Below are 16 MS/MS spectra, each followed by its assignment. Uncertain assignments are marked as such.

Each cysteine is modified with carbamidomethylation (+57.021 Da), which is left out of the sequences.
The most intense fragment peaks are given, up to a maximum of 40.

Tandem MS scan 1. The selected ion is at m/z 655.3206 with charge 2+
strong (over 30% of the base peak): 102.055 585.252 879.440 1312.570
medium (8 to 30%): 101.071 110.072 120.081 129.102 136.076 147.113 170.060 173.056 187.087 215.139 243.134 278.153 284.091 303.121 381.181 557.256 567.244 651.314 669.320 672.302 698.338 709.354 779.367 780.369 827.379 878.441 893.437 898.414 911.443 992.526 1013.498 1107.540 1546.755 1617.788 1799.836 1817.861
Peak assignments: nothing assigned
What it could be: no peptide assigned

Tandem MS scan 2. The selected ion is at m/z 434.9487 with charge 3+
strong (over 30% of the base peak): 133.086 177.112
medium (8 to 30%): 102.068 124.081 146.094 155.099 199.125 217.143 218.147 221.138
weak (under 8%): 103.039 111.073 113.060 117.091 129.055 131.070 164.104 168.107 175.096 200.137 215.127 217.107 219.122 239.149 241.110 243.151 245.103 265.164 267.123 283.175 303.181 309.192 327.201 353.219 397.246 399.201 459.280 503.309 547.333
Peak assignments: nothing assigned
What it could be: not identified

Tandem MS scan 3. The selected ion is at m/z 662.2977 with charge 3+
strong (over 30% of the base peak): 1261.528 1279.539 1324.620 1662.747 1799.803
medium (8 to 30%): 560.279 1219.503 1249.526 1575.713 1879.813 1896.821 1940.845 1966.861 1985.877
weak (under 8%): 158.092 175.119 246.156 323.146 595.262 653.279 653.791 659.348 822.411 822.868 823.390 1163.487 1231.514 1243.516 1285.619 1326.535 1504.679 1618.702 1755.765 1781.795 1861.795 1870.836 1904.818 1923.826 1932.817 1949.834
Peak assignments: nothing assigned
What it could be: no peptide assigned

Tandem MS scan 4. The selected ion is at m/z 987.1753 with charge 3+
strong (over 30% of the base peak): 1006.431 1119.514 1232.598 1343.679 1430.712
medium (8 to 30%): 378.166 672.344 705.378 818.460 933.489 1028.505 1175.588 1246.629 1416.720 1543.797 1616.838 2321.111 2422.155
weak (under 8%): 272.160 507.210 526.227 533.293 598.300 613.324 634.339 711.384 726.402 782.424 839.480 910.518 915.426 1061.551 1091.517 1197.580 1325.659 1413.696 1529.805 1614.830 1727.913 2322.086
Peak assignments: nothing assigned
What it could be: unknown

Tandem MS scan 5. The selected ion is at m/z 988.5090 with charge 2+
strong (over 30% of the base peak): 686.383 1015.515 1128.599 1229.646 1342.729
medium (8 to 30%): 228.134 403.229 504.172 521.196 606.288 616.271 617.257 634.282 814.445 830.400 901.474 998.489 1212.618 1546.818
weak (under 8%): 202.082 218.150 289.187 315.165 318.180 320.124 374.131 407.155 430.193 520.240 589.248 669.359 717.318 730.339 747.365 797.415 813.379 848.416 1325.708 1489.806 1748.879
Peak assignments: nothing assigned
What it could be: unknown

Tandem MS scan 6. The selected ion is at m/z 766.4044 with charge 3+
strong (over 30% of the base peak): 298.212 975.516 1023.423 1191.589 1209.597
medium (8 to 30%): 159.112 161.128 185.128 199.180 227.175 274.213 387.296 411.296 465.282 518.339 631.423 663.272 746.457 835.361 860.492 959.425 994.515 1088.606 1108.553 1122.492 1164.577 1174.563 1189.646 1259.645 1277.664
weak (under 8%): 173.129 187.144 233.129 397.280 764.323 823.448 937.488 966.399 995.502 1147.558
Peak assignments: nothing assigned
What it could be: no confident match

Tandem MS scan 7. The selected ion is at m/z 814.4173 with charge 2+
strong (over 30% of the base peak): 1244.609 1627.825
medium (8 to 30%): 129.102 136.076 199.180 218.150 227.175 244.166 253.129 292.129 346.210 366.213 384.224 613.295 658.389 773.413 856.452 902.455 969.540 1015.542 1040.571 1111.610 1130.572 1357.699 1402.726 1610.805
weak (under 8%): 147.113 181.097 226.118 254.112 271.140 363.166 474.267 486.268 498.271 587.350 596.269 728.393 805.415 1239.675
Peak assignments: nothing assigned
What it could be: unidentified

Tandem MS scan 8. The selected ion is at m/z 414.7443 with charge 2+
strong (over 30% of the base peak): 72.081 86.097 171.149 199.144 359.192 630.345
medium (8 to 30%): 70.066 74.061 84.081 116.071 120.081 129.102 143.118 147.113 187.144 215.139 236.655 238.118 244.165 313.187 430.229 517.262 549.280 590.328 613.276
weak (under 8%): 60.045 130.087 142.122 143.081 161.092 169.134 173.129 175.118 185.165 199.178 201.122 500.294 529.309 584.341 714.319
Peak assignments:
m/z 147.113: y1 +K
m/z 517.262: y5
m/z 630.345: y6 +L
m/z 199.144: b2 +VV
m/z 129.102: y1-H2O
m/z 130.087: y1-NH3
m/z 171.149: a2
m/z 60.045: Imm-S
m/z 70.066: Imm-P
m/z 72.081: Imm-V
m/z 84.081: Imm-K-NH3
m/z 86.097: Imm-L/I
What it could be: {"VVLPEGSK": 0.50, "another sequence or form": 0.50}

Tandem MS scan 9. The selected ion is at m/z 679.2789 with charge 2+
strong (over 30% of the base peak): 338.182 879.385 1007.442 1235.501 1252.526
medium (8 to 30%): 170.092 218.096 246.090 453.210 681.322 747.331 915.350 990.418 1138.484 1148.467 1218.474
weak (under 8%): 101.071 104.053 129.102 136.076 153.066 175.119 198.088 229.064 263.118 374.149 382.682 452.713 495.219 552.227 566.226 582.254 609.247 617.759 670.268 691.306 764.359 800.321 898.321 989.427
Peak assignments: nothing assigned
What it could be: unknown

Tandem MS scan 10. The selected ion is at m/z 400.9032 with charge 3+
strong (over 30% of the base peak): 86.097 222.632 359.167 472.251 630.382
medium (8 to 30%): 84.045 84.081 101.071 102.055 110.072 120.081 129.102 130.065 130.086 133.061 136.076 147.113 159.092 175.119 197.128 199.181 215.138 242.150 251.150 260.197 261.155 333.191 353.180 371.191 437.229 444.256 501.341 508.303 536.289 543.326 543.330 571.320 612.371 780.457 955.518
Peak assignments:
m/z 147.113: y1 +K
m/z 444.256: y7 2+
m/z 955.518: b8
m/z 129.102: y1-H2O
m/z 130.086: y1-NH3
m/z 84.045: Imm-E-H2O
m/z 84.081: Imm-K-NH3
m/z 86.097: Imm-L/I
m/z 102.055: Imm-E
What it could be: {"TVLRELNEVK": 0.70, "another sequence or form": 0.30}

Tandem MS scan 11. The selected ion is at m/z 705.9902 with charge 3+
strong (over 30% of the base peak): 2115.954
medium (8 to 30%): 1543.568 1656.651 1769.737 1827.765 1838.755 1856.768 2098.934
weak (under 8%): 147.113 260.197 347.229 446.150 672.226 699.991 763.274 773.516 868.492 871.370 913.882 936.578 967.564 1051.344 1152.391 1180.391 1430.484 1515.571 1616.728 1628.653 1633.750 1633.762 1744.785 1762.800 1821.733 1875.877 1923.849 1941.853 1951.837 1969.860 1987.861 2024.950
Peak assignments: nothing assigned
What it could be: unidentified

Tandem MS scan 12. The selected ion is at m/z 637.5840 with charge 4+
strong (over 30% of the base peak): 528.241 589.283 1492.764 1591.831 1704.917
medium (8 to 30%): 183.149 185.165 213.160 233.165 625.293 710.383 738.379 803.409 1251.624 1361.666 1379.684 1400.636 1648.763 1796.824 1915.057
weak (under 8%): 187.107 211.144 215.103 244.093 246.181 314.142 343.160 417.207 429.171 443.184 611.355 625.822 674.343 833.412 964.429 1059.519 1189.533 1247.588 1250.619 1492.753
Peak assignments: nothing assigned
What it could be: not identified

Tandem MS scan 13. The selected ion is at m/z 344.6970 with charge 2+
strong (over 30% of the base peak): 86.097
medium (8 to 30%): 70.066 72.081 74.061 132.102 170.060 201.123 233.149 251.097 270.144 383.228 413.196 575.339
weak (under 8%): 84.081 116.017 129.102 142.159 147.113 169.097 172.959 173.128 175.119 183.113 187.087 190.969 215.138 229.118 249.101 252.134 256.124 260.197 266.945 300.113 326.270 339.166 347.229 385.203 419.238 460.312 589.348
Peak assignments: nothing assigned
What it could be: no confident match

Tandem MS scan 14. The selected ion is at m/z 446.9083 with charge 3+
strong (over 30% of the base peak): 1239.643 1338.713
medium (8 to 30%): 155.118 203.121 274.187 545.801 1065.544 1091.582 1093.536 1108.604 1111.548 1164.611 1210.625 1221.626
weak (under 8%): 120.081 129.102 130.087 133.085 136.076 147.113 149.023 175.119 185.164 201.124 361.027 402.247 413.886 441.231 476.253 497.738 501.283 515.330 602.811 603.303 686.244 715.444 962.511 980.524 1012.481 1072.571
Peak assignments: nothing assigned
What it could be: unassigned

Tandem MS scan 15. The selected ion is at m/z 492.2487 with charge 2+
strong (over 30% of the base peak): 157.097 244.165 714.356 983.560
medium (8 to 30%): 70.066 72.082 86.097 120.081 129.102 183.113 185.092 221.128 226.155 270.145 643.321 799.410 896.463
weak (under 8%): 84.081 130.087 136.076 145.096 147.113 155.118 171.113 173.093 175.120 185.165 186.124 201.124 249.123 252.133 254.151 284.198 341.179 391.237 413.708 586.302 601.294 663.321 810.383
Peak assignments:
m/z 147.113: y1 +K
m/z 799.410: y7
m/z 896.463: y8 +P
m/z 185.092: b2 +SP
m/z 129.102: y1-H2O
m/z 130.087: y1-NH3
m/z 157.097: a2
m/z 70.066: Imm-P
m/z 84.081: Imm-K-NH3
m/z 86.097: Imm-L/I
What it could be: {"SPLSNNSHK": 0.45, "another sequence or form": 0.55}

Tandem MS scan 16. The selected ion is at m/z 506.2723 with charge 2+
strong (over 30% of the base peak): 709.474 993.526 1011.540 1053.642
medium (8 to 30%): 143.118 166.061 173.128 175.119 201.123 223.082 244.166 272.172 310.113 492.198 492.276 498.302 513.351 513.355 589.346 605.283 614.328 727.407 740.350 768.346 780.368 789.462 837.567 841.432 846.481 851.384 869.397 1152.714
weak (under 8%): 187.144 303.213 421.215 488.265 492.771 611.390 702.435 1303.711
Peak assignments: nothing assigned
What it could be: unidentified

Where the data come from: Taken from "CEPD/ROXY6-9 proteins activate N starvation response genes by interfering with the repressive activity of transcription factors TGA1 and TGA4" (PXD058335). In terms of species, the sample is from Arabidopsis thaliana. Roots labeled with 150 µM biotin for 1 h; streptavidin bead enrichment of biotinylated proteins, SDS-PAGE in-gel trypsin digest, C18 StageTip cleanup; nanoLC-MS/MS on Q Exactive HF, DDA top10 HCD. Protein digestion was performed with trypsin. Spectra from Q Exactive HF. Fragment m/z values are singly charged equivalents where a charge could be assigned, and as recorded otherwise.